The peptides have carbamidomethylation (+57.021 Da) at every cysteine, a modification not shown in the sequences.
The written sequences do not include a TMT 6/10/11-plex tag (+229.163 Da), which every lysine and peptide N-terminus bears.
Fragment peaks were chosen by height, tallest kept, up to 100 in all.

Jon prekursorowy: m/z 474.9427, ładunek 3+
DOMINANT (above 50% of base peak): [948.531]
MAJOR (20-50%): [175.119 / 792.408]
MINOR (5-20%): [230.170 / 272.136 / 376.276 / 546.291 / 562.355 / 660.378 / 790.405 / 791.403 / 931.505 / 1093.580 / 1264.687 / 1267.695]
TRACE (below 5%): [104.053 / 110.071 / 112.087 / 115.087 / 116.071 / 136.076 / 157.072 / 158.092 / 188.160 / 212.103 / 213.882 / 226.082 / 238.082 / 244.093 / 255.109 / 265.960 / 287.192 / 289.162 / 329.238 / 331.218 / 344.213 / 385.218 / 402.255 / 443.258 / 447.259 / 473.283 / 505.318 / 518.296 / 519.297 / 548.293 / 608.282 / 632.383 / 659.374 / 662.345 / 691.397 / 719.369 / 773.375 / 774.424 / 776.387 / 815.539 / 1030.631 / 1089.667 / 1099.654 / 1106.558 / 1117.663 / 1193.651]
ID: VKEAGSSMR (high, 90%)
Theoretical neutral mass: 1421.8066 Da; Bonds covered: 5 of 8; Precursor neutral mass: 1421.806 Da
Ion assignments:
  175.12 y1
  608.28 y6
  329.24 b1
  815.54 b3
  1030.63 b6
  1117.66 b7
  158.09 y1-17
  1099.65 b7-18
  1089.67 a7
  104.05 M immonium
  112.09 R-17 immonium
  230.17 intact tag

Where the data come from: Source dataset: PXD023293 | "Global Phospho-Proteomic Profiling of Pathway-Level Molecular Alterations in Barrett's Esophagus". Sample origin: Homo sapiens. Sample details: material: esophageal biopsy; multiplexed: Barrett's esophagus, paired adjacent normal and non-Barrett's control biopsies. The protease here was trypsin. Source instrument: Q Exactive HF-X. Charge deconvolution was applied to those fragments whose charge was readable.